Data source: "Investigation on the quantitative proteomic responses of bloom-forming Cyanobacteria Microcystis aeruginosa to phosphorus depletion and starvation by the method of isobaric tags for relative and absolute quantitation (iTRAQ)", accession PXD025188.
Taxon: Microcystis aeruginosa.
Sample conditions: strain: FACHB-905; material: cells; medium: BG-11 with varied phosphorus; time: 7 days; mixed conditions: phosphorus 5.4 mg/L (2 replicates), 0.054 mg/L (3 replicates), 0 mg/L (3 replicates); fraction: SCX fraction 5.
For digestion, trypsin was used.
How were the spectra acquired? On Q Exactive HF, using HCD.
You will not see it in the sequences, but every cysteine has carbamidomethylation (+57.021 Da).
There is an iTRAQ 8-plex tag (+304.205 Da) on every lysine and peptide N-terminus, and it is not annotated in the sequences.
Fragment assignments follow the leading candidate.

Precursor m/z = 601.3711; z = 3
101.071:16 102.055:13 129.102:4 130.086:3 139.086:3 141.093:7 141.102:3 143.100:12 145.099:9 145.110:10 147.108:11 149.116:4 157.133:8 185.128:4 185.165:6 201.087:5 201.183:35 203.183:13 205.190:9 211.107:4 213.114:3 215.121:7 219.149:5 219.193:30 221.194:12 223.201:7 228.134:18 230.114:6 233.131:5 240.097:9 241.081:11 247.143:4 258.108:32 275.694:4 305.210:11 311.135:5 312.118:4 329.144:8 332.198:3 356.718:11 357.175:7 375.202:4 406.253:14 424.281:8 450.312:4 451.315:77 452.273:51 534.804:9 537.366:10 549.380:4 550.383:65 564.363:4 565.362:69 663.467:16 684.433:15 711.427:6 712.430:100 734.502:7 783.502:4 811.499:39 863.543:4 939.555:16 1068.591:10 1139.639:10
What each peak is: [(101.071, "immonium Q"), (102.055, "immonium E"), (157.133, "internal-AI-28"), (185.128, "internal-AI"), (201.087, "internal-EA"), (219.149, "internal-FV-28"), (228.134, "internal-VQ"), (230.114, "internal-QE-28"), (240.097, "internal-QE-18"), (247.143, "internal-FV"), (258.108, "internal-QE"), (275.694, "y2^2"), (305.210, "cleaved tag"), (311.135, "internal-QEA-18"), (329.144, "internal-QEA"), (357.175, "internal-VQE"), (375.202, "internal-FVQ"), (424.281, "a1"), (451.315, "y1"), (452.273, "b1"), (537.366, "a2"), (550.383, "y2"), (565.362, "b2"), (663.467, "y3"), (684.433, "a3"), (712.430, "b3"), (734.502, "y4"), (783.502, "a4"), (811.499, "b4"), (863.543, "y5"), (939.555, "b5"), (1068.591, "b6"), (1139.639, "b7")]
Possible peptides:
* FLFVQEAIVK	99%
PTMs: only the fixed ones | Share of listed intensity explained: 71% | Bonds covered: 9 of 9 | Source protein: Ribulose bisphosphate carboxylase large chain (cbbL, B0JVL8) | Location: 214-223 | Species: Microcystis aeruginosa